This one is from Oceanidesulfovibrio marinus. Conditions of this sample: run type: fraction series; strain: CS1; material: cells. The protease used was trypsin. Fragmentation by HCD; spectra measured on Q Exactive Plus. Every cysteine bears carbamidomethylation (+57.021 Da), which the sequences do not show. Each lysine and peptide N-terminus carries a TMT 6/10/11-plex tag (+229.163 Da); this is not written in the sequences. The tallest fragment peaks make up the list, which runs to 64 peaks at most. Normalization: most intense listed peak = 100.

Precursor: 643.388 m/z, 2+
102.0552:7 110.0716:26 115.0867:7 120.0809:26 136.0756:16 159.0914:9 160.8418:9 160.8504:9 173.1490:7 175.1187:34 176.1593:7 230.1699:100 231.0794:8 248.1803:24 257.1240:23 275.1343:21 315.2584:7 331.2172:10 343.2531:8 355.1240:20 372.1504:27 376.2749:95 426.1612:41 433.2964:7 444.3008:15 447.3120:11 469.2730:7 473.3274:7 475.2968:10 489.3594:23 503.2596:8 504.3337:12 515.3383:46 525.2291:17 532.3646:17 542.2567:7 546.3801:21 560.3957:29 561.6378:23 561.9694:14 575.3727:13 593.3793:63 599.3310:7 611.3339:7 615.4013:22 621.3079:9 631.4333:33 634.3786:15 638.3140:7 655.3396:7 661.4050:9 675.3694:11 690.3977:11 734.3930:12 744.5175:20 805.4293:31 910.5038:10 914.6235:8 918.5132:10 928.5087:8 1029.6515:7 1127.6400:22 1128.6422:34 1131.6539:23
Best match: DLHMAIK (very likely)
Calculated monoisotopic mass: 1284.7630 Da
Share of listed intensity explained: 25%
Order taken from the database: D1-M4
Peak annotations:
intact tag	230.1699
y1	376.2749
y3	560.3957
imm(H)	110.0716
y2	489.3594
parent-H2O²⁺	634.3786
b6	910.5038